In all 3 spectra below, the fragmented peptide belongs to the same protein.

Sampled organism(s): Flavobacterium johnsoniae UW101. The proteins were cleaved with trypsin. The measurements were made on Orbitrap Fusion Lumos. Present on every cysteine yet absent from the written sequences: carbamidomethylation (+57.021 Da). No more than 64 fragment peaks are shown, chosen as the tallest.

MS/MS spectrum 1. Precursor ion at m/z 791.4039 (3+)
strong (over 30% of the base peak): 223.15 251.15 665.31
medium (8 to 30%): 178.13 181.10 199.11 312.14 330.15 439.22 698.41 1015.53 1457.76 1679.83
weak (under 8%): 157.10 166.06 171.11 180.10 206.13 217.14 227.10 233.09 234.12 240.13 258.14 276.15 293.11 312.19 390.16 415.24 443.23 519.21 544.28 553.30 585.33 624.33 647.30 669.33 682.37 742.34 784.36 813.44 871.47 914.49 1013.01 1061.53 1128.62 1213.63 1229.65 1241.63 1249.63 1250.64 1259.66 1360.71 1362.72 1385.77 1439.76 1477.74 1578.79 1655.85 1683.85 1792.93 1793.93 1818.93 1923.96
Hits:
1. HLPTMLTTDLSLRLDPEYEK: 0.99
Matched peaks:
mz,ion
171.11,internal-PT-CO
181.10,internal-PT-H2O
199.11,internal-PT
223.15,a2
227.10,internal-PE
233.09,internal-TM
251.15,b2
258.14,y2-H2O
276.15,y2
293.11,internal-EY
312.14,internal-PTM-H2O
312.19,internal-LPT
330.15,internal-PTM
390.16,internal-PEY
439.22,y3
443.23,internal-LPTM
519.21,internal-PEYE
544.28,internal-PTMLT
647.30,y5-H2O
665.31,y5
1013.01,y17^2
1061.53,y18^2
1249.63,y10
1250.64,y10 M+1
1362.72,y11
1477.74,y12
1578.79,y13
1679.83,y14
1792.93,y15
1793.93,y15 M+1
1923.96,y16

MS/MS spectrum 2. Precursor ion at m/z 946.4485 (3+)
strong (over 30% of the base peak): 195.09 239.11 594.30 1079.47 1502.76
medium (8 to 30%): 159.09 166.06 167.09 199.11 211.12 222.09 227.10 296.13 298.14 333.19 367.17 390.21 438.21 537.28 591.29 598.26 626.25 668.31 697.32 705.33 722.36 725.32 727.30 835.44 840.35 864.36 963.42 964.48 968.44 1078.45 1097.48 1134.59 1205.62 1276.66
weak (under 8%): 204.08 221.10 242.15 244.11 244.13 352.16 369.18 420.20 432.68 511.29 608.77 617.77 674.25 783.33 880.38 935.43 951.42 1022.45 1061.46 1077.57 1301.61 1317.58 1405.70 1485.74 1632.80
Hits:
1. THGAASSDHVDKEPEAAGLELQGFGWK: 0.99
Matched peaks:
mz,ion
159.09,imm W
167.09,internal-HG-CO
195.09,internal-HG
199.11,internal-EP-CO
211.12,a2
221.10,b2-H2O
227.10,internal-EP
239.11,b2
242.15,internal-LQ
244.11,internal-GW
244.13,internal-DK
296.13,b3
298.14,internal-PEA
333.19,y2
352.16,internal-DHV
367.17,b4
369.18,internal-PEAA
390.21,y3
420.20,b5-H2O
432.68,b9^2
438.21,b5
537.28,y4
594.30,y5
705.33,y6-NH3
722.36,y6
727.30,b8
835.44,y7
864.36,b9
935.43,a10
963.42,b10
964.48,y8
1077.57,y9
1078.45,b11
1134.59,y10
1205.62,y11
1276.66,y12
1317.58,b13-H2O
1405.70,y13
1485.74,y14-NH3
1502.76,y14

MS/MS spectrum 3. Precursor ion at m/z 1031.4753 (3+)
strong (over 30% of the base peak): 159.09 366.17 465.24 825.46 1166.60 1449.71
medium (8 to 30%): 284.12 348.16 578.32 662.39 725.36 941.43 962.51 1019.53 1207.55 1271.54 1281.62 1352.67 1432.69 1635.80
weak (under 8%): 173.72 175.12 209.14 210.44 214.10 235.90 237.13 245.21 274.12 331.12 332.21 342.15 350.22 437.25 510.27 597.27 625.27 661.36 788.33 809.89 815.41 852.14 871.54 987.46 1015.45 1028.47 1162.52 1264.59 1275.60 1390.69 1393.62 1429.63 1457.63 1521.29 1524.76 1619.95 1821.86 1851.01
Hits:
1. DLHVLM(+15.99)TDSQDWWPADFGHYGGLFIR: 0.99
Matched peaks:
mz,ion
159.09,imm W
175.12,y1
209.14,internal-HV-CO
237.13,internal-HV
284.12,internal-PAD
331.12,internal-DSQ
342.15,internal-FGH
348.16,b3-H2O
350.22,internal-LHV
366.17,b3
437.25,a4
465.24,b4
510.27,y9^2
578.32,b5
625.27,internal-PADFGH
661.36,b6-CH4SO
662.39,y6
725.36,b6
809.89,y14-NH3^2
825.46,y7
941.43,b8
962.51,y8
1019.53,y9
1028.47,b9
1166.60,y10
1207.55,b11-CH4SO
1271.54,b11
1281.62,y11
1352.67,y12
1393.62,b12-CH4SO
1429.63,a12
1432.69,y13-NH3
1449.71,y13
1457.63,b12
1635.80,y14
1821.86,y15

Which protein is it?
Catalase-peroxidase (katG, A5FD11).

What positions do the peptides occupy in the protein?
DLHVLMTDSQDWWPADFGHYGGLFIR (72-97), THGAASSDHVDKEPEAAGLELQGFGWK (293-319), HLPTMLTTDLSLRLDPEYEK (390-409).

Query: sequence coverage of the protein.
The peptides cover 73 of the 757 residues, i.e. 10%.